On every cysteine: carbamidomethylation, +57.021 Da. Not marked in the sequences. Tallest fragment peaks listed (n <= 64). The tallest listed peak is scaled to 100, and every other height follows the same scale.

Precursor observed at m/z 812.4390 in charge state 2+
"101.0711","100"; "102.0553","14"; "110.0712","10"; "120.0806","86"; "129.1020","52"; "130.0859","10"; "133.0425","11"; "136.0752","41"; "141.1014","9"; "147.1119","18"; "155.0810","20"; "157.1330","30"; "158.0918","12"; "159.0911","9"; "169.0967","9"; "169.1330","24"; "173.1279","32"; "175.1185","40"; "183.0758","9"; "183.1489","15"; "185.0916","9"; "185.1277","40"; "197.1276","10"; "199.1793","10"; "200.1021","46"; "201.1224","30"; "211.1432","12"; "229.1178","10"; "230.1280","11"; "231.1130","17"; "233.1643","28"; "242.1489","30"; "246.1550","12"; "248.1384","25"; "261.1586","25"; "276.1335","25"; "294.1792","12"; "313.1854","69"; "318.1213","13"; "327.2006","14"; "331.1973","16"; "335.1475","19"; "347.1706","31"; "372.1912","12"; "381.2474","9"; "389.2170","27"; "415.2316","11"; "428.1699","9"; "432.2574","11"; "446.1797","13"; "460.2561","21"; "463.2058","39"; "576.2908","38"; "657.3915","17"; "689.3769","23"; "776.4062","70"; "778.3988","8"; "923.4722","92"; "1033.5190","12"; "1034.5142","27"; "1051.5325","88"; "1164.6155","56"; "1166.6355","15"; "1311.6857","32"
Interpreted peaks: 175.1185 -> y1 +R, 335.1475 -> y2 +C, 463.2058 -> y3 +Q, 576.2908 -> y4 +I, 689.3769 -> y5 +L, 776.4062 -> y6 +S, 923.4722 -> y7 +F, 1051.5325 -> y8 +Q, 1164.6155 -> y9 +L, 1311.6857 -> y10 +F, 185.1277 -> b2 +IA, 313.1854 -> b3 +Q, 460.2561 -> b4 +F, 158.0918 -> y1-NH3, 318.1213 -> y2-NH3, 446.1797 -> y3-NH3, 1033.5190 -> y8-H2O, 1034.5142 -> y8-NH3, 157.1330 -> a2, 432.2574 -> a4, 173.1279 -> int(SL-CO), 200.1021 -> int(AQ), 201.1224 -> int(SL), 233.1643 -> int(FL-CO), 242.1489 -> int(LQ), 248.1384 -> int(QF-CO), 261.1586 -> int(FL), 276.1335 -> int(QF), 347.1706 -> int(AQF), 389.2170 -> int(QFL), 101.0711 -> Q immonium, 120.0806 -> F immonium, 133.0425 -> C(cam) immonium
Best hit: IAQFLQFSLIQCR (prob. 99%)
Modified residues: only the fixed ones
Elemental formula: C74H118N20O19S
Calculated mass: 1622.8603 Da
Explained intensity: 73%
Bonds covered: 11 of 12
Protein match: Protein TASOR (TASOR, Q9UK61)
Position in protein: 527-539
Residues the ladder does not order: I1-A2

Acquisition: The sample derives from Homo sapiens. The sample: material: peripheral blood mononuclear cells; treatment: inflammatory stimulation; extract: nuclear proteins; method: Q Exactive LC-MS/MS. Enzyme used for proteolysis: trypsin. The fragments were produced by HCD.